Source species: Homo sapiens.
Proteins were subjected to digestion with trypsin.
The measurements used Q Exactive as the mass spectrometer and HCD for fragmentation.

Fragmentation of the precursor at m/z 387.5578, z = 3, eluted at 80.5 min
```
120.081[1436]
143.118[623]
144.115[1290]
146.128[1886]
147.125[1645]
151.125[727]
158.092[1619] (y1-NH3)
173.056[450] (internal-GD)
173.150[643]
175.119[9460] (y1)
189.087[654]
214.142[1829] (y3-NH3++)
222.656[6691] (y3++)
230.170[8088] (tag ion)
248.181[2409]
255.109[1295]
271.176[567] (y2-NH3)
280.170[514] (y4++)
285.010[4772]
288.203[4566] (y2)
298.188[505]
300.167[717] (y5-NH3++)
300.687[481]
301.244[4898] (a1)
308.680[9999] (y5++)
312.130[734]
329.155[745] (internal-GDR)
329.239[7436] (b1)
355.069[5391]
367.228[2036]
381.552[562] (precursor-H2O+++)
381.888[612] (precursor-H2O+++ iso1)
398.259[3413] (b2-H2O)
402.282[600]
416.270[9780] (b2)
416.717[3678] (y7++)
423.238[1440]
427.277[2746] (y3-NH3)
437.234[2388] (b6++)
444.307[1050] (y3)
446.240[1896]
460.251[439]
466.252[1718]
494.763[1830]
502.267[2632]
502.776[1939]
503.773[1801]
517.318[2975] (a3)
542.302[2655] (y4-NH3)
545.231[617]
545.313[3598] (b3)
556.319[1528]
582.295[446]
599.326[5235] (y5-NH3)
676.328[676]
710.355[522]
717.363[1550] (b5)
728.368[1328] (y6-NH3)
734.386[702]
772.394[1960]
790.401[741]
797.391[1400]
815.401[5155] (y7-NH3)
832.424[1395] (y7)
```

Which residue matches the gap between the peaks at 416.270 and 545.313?
The peaks are 129.043 apart, matching glutamate (E) with residue mass 129.043.

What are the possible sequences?
(+229.16)-VSEGDRLR
Posterior probability: 99%

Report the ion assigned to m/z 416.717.
You are looking at y7++ at m/z 416.717, which corresponds to the last 7 residues (SEGDRLR), charge 2+.

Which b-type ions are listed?
b1, b2, b3, b5 and b6.

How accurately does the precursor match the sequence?
The error is +0.3 ppm relative to the theoretical m/z of 387.5577.

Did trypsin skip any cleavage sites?
Missed cleavage count: 1; located after R6.